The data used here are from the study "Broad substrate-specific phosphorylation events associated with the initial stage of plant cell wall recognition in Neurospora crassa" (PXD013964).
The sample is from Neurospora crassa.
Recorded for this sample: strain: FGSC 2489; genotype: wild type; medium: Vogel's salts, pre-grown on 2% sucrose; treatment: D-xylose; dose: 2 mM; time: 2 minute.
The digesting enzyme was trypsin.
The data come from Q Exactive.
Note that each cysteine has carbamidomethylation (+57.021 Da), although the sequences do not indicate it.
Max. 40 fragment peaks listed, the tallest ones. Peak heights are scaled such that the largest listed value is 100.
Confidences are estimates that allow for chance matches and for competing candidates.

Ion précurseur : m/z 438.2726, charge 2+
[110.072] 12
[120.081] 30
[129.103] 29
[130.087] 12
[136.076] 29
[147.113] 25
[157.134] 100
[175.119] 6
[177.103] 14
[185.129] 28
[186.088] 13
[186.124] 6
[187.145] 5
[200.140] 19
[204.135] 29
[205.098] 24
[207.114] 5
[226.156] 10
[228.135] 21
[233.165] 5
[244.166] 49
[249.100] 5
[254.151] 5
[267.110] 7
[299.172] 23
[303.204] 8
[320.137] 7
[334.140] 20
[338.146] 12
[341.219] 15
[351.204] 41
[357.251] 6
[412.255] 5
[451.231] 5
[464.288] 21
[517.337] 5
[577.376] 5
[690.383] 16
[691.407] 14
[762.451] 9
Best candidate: LANILFGK (confidence 0.99)
Modifications: none | Theoretical neutral mass: 874.5276 Da | Share of listed intensity explained: 67% | Backbone bonds with an ion: 7 of 7 | Organism: Neurospora crassa | Measured neutral mass: 874.531 Da | Order taken from the database: none
Ion assignments: 147.113 is y1; 204.135 is y2; 351.204 is y3; 464.288 is y4; 577.376 is y5; 762.451 is y7; 185.129 is b2; 299.172 is b3; 412.255 is b4; 129.103 is y1-H2O; 130.087 is y1-NH3; 186.124 is y2-H2O; 157.134 is a2; 177.103 is internal FG-CO; 186.088 is internal AN; 200.140 is internal NI-CO; 205.098 is internal FG; 228.135 is internal NI; 341.219 is internal NIL; 120.081 is immonium F